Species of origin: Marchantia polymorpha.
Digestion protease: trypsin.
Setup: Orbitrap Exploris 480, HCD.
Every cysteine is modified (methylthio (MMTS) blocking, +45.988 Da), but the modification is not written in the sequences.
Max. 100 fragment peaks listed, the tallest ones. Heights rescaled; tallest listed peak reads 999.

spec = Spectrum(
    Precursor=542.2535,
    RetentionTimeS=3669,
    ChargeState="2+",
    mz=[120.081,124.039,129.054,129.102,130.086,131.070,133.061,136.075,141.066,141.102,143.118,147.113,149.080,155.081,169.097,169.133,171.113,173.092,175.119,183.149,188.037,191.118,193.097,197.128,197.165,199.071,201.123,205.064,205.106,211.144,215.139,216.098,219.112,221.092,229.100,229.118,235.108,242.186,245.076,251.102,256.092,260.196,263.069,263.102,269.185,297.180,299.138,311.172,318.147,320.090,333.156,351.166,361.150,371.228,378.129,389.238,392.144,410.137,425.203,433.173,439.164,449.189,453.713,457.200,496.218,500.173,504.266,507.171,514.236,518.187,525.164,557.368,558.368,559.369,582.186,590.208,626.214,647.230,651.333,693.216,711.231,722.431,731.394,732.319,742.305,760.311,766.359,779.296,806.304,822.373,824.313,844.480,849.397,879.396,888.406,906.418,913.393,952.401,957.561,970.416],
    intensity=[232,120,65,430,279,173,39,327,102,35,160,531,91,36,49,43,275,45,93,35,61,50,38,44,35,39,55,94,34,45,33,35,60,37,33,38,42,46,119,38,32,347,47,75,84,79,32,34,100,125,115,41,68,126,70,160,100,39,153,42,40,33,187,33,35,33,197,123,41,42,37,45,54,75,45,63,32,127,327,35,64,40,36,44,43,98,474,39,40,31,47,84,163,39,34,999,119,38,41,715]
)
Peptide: IGM[Oxidation]DFDEIK
ID confidence: secure, 99%
Formula: C47H74N10O17S; Matched intensity: 61%; Cleavages seen: 8 of 8; Taxon: Marchantia polymorpha; Neutral mass: 1082.492 Da; Stretches of unproven order: none
Ion assignments:
120.081 imm F
129.102 y1-H2O+
130.086 y1-NH3+
143.118 a2+
147.113 y1+
171.113 b2+
242.186 y2-H2O+
260.196 y2+
318.147 b3+
320.090 internal GM[Oxidation]D
371.228 y3-H2O+
378.129 internal DFD
389.238 y3+
392.144 internal FDE
410.137 internal M[Oxidation]DF
425.203 y7-CH4SO++
433.173 b4+
457.200 y7++
504.266 y4+
507.171 internal DFDE
525.164 internal M[Oxidation]DFD
651.333 y5+
760.311 b7-CH4SO+
766.359 y6+
806.304 b7-H2O+
824.313 b7+
849.397 y7-CH4SO+
906.418 y8-CH4SO+
913.393 y7+
952.401 y8-H2O+
970.416 y8+